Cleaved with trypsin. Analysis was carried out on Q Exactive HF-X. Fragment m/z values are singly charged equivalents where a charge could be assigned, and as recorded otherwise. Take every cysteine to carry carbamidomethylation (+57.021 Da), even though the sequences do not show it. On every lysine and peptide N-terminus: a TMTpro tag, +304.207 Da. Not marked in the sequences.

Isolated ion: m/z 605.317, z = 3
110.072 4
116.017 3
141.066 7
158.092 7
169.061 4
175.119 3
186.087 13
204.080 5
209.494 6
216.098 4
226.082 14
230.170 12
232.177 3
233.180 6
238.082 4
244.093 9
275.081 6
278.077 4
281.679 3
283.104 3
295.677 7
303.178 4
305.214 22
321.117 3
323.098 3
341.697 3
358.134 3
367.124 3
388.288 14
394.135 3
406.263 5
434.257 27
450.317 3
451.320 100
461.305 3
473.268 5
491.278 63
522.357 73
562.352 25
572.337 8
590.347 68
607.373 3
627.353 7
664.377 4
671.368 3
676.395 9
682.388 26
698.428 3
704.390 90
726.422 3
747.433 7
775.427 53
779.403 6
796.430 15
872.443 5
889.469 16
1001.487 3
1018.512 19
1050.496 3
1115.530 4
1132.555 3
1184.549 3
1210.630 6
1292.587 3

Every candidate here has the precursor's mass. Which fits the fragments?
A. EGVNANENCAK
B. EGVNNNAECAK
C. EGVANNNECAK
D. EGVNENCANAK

Best fit: A

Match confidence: 0.99
Fragment ions: 158.092 (int(NA-CO)) | 186.087 (int(NA)) | 216.098 (int(NE-CO)) | 226.082 (int(NE-H2O)) | 244.093 (int(NE)) | 275.081 (int(NC)) | 305.214 (whole tag) | 341.697 (y3++) | 358.134 (int(NEN)) | 406.263 (a1) | 434.257 (b1) | 451.320 (y1) | 473.268 (b2-H2O) | 491.278 (b2) | 522.357 (y2) | 562.352 (a3) | 572.337 (b3-H2O) | 590.347 (b3) | 664.377 (y3-H2O) | 676.395 (a4) | 682.388 (y3) | 704.390 (b4) | 747.433 (a5) | 775.427 (b5) | 779.403 (y4-NH3) | 796.430 (y4) | 872.443 (b6-NH3) | 889.469 (b6) | 1001.487 (b7-NH3) | 1018.512 (b7) | 1115.530 (b8-NH3) | 1132.555 (b8) | 1292.587 (b9)